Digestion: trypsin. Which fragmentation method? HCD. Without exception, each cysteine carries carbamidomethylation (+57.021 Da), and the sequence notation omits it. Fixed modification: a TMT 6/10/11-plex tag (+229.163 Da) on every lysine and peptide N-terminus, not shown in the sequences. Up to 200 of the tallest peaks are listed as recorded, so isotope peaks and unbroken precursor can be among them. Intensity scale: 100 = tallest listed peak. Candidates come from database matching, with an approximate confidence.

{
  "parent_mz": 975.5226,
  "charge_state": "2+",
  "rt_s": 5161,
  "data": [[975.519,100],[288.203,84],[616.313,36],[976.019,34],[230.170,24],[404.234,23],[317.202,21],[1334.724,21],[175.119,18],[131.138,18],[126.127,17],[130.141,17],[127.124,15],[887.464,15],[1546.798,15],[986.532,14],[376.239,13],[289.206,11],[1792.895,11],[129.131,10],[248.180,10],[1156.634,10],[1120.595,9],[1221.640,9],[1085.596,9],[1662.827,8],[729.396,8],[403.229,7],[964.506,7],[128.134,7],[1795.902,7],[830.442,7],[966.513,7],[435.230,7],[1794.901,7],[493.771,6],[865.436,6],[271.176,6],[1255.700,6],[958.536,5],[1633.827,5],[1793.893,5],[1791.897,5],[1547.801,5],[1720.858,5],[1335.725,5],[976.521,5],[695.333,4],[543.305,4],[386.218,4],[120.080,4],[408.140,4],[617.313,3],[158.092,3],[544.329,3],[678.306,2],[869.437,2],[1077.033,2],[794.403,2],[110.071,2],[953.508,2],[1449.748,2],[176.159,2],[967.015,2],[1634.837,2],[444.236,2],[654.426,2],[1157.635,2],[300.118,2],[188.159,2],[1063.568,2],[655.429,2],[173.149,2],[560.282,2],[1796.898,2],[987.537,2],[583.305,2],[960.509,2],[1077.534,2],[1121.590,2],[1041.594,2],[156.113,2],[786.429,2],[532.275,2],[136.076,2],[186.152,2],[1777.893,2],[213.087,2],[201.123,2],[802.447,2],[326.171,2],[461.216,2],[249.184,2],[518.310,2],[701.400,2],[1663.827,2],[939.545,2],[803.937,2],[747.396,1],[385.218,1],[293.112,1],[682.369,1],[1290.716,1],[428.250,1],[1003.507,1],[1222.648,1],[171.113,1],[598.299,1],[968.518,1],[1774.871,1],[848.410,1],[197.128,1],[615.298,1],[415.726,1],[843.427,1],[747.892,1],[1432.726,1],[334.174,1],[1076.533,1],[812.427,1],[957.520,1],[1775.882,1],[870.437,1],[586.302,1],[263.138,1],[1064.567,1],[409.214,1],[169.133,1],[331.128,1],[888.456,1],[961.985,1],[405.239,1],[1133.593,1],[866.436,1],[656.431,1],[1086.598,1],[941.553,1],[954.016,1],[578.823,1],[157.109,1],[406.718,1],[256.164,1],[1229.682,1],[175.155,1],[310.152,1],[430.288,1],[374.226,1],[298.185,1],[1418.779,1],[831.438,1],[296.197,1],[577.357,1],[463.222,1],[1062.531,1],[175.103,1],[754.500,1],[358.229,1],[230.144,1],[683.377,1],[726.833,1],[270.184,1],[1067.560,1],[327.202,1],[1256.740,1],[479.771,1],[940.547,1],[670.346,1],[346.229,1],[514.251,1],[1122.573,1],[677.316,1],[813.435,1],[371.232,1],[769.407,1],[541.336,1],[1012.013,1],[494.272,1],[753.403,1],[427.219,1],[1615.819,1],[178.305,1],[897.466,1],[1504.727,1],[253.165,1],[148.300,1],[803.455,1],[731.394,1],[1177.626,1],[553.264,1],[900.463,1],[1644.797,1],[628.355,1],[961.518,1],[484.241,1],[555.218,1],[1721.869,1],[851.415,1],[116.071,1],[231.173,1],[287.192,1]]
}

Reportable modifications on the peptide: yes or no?
No, none.

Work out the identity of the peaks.
175.119 (y1), 288.203 (y2), 403.229 (y3), 532.275 (y4), 695.333 (y5), 794.403 (y6), 865.436 (y7), 964.506 (y8), 1063.568 (y9), 1120.595 (y10), 1221.640 (y11), 1334.724 (y12), 1449.748 (y13), 1546.798 (y14), 1633.827 (y15), 317.202 (b1), 404.234 (b2), 616.313 (b4), 729.396 (b5), 830.442 (b6), 887.464 (b7), 986.532 (b8), 1085.596 (b9), 1156.634 (b10), 1255.700 (b11), 1418.779 (b12), 1662.827 (b14), 157.109 (y1-H2O), 158.092 (y1-NH3), 271.176 (y2-NH3), 385.218 (y3-H2O), 514.251 (y4-H2O), 677.316 (y5-H2O), 678.306 (y5-NH3), 848.410 (y7-NH3), 1432.726 (y13-NH3), 1615.819 (y15-H2O), 386.218 (b2-H2O), 598.299 (b4-H2O), 812.427 (b6-H2O), 968.518 (b8-H2O), 376.239 (a2), 701.400 (a5), 802.447 (a6), 958.536 (a8), 1634.837 (a14), 966.513 (precursor-H2O++), 975.519 (precursor++), 171.113 (int VA), 213.087 (int PD), 256.164 (int GVV), 263.138 (int VY), 293.112 (int YE), 300.118 (int SPD), 326.171 (int PDL), 327.202 (int GVVA), 334.174 (int AVY), 408.140 (int YED), 427.219 (int PDLT), 484.241 (int PDLTG), 583.305 (int PDLTGV), 136.076 (immonium Y), 230.170 (whole tag), 126.127 (reporter ion), 127.124 (reporter ion), 128.134 (reporter ion), 129.131 (reporter ion), 130.141 (reporter ion), 131.138 (reporter ion), 231.173 (whole tag M+1), 289.206 (y2 M+1), 405.239 (b2 M+1), 617.313 (b4 M+1), 803.455 (a6 M+1), 813.435 (b6-H2O M+1), 866.436 (y7 M+1), 967.015 (precursor-H2O++ M+1), 976.019 (precursor++ M+1), 976.521 (precursor++ M+2), 987.537 (b8 M+1), 1064.567 (y9 M+1), 1086.598 (b9 M+1), 1121.590 (y10 M+1), 1157.635 (b10 M+1), 1222.648 (y11 M+1), 1335.725 (y12 M+1), 1547.801 (y14 M+1), 1663.827 (b14 M+1)

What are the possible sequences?
SSPDLTGVVAVYEDLR
Confidence in the match: 99%

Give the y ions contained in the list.
y1, y2, y3, y4, y5, y6, y7, y8, y9, y10, y11, y12, y13, y14 and y15.

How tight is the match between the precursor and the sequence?
Expected m/z 975.5227; deviation -0.1 ppm.

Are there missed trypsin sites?
Zero.